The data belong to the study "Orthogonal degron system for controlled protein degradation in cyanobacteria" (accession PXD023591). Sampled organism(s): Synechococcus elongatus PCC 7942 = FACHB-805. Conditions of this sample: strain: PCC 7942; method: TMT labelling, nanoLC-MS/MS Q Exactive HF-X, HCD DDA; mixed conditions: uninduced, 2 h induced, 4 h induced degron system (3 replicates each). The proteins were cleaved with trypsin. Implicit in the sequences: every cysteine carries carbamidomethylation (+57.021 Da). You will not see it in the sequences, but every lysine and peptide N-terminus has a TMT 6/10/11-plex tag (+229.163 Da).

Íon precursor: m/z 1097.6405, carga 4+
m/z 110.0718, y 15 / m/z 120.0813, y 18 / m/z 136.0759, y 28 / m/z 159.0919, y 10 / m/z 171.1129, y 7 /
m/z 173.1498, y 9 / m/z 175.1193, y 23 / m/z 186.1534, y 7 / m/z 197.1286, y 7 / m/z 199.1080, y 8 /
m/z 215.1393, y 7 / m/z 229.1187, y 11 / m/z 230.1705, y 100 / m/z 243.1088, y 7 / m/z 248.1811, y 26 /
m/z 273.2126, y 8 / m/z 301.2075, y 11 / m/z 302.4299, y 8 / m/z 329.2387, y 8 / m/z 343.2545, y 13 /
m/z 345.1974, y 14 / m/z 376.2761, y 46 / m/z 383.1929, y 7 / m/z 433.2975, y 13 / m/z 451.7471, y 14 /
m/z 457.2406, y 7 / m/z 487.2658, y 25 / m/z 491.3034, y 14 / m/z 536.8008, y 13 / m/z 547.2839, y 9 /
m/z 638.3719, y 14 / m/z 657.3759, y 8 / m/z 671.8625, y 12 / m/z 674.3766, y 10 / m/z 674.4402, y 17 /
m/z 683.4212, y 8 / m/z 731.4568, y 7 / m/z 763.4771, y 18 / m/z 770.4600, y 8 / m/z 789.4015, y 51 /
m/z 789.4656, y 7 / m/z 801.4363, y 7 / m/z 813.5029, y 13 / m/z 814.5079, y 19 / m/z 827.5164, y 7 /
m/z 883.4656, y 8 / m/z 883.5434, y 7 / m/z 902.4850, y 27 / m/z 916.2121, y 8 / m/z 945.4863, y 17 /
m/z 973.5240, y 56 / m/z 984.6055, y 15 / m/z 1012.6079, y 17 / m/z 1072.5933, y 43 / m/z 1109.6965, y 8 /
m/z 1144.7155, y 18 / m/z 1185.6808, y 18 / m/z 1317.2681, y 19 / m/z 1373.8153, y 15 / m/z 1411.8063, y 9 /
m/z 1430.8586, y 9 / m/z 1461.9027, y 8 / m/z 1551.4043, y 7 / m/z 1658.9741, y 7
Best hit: AMLEDIAVLTGGQLITEDAGLKLDTTKLDQLGK 0.99
Calculated monoisotopic mass: 4386.5107 Da | Error: +5.1 ppm | Cleavages seen: 16 of 32 | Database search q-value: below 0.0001 | Neutral mass: 4386.533 Da | Residues the ladder does not order: M2-E4, G11-L14, T16-D18, A19-D24, T25-L28, Q30-L31
Assignments: tag ion at 230.1705, b7 at 973.5240, b5 at 789.4015, y1 at 376.2761, b8 at 1072.5933, b6 at 902.4850, y18++ at 1317.2681, y15++ at 1144.7155, y15+++ at 763.4771, b9 at 1185.6808, y4 at 674.4402, y19++ at 1373.8153, y2 at 433.2975, b1 at 301.2075, DI internal at 229.1187, b4 at 674.3766, y9 at 1461.9027, a1 at 273.2126, y19+++ at 916.2121, y9++ at 731.4568, y23++ at 1551.4043, LT-H2O internal at 197.1286, GGQ internal at 243.1088, y5 at 789.4656, AV internal at 171.1129, LT internal at 215.1393